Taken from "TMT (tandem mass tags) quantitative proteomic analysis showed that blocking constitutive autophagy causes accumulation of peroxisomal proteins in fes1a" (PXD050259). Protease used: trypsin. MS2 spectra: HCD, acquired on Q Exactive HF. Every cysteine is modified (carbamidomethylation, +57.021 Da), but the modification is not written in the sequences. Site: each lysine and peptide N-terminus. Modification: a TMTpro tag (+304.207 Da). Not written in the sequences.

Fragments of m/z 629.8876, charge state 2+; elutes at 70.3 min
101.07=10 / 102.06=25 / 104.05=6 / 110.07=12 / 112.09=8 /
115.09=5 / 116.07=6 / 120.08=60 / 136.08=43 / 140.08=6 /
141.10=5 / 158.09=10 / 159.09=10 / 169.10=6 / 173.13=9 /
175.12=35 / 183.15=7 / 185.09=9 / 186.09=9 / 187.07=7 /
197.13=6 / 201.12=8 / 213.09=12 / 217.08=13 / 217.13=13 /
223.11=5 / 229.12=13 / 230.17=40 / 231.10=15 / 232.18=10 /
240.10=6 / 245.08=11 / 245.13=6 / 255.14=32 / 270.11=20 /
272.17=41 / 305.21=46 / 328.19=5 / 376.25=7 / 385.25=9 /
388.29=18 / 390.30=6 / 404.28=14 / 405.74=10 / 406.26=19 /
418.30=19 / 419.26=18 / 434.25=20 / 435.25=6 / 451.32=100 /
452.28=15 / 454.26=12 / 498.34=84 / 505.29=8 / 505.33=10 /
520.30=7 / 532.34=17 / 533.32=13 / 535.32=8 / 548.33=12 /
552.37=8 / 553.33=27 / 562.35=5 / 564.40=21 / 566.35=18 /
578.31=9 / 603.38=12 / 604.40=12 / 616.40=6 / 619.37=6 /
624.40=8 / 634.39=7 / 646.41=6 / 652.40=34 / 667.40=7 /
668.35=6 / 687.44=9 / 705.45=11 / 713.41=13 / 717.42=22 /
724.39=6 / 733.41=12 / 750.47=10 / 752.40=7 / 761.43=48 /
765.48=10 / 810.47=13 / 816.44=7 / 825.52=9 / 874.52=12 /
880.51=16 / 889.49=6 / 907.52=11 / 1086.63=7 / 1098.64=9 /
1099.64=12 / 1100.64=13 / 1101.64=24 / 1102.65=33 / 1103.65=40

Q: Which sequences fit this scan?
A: {"EVIDIIPR": 0.99}

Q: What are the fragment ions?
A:
102.06: imm(E)
112.09: imm(R-NH3)
158.09: y1-NH3
175.12: y1
255.14: y2-NH3
272.17: y2
305.21: tag ion
328.19: internal-VID
385.25: y3
406.26: a1
434.25: b1
498.34: y4
505.33: a2
533.32: b2
646.41: b3
761.43: b4
825.52: y7
874.52: b5

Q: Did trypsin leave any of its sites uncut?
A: Zero.

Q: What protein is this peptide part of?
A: Cytochrome f (petA, P56771), residues 237 to 244 (not unique: other genes encoding it, 1).

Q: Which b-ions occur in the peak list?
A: b1, b2, b3, b4 and b5.